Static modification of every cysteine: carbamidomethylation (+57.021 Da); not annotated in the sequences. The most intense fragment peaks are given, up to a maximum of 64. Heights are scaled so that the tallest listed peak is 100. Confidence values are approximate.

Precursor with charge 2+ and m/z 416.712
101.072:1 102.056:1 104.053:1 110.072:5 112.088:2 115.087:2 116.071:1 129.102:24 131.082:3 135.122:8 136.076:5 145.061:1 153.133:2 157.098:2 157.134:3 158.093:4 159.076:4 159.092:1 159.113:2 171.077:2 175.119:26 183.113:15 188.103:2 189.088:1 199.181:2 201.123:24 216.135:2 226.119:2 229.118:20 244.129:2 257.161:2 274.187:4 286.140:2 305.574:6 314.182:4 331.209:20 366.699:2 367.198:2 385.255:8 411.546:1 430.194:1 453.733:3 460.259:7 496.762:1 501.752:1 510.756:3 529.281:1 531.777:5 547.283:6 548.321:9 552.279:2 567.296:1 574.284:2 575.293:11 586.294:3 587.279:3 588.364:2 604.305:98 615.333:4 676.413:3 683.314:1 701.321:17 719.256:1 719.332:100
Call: IDGSEGVR (confidence 0.99)
PTMs: none | Theoretical neutral mass: 831.4086 Da | Cleavages seen: 6 of 7 | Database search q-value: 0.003 | Measured neutral mass: 831.409 Da | Peptide ends: one end was not made by the enzyme | Stretches of unproven order: S4-E5
Fragment annotation: 175.119 -> y1 | 274.187 -> y2 | 331.209 -> y3 | 547.283 -> y5 | 604.305 -> y6 | 719.332 -> y7 | 229.118 -> b2 | 286.140 -> b3 | 158.093 -> y1-NH3 | 257.161 -> y2-NH3 | 314.182 -> y3-NH3 | 586.294 -> y6-H2O | 587.279 -> y6-NH3 | 701.321 -> y7-H2O | 201.123 -> a2 | 129.102 -> internal GV-CO | 145.061 -> internal GS | 157.098 -> internal GV | 102.056 -> immonium E | 112.088 -> immonium R-NH3

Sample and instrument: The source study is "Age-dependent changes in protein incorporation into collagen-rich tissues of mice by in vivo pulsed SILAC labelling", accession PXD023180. Organism of origin: Mus musculus. Sample details: treatment: pulsed SILAC heavy lysine diet. Proteins were cut into peptides with trypsin. Fragmentation: HCD.